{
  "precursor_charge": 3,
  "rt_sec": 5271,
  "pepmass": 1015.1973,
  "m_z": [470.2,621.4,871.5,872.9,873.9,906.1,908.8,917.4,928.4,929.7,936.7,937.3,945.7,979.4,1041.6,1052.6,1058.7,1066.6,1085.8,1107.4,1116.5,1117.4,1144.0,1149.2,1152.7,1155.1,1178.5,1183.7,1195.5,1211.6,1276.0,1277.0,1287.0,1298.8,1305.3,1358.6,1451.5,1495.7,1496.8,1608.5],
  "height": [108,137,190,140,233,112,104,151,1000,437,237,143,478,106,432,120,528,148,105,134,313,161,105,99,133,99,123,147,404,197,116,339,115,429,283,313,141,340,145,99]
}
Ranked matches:
* AWAYYSAVNPEKDIHSGLIGPLLIC(+57.02)QK (confidence 0.99)
Modifications: carbamidomethylation on C25 | Molecular formula: C140H215N35O39S | Error: +2.1 ppm | Matched intensity: 69% | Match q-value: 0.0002 | Neutral mass: 3042.570 Da
Labelled peaks:
- y7, 871.5
- y8, 928.4
- y9, 1041.6
- y11, 1211.6
- y12, 1298.8
- y19^2, 1066.6
- y20^2, 1116.5
- y22^2, 1195.5
- y23^2, 1277.0
- y24^2, 1358.6
- y24^3, 906.1
- b13, 1495.7
- b15^2, 873.9
- b16^2, 917.4
- b17^2, 945.7
- b19^2, 1058.7
- b24^2, 1305.3
- b17-H2O^2, 936.7
- b13 iso1, 1496.8

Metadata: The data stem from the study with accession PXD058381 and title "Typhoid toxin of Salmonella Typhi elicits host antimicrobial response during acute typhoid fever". The sample was taken from Homo sapiens. Recorded for this sample: material: blood plasma, immunodepleted of 14 abundant proteins. The peptides result from digestion with trypsin. These are CID spectra acquired on LTQ Orbitrap Elite. MS2 resolution: low (0.5 m/z tolerance).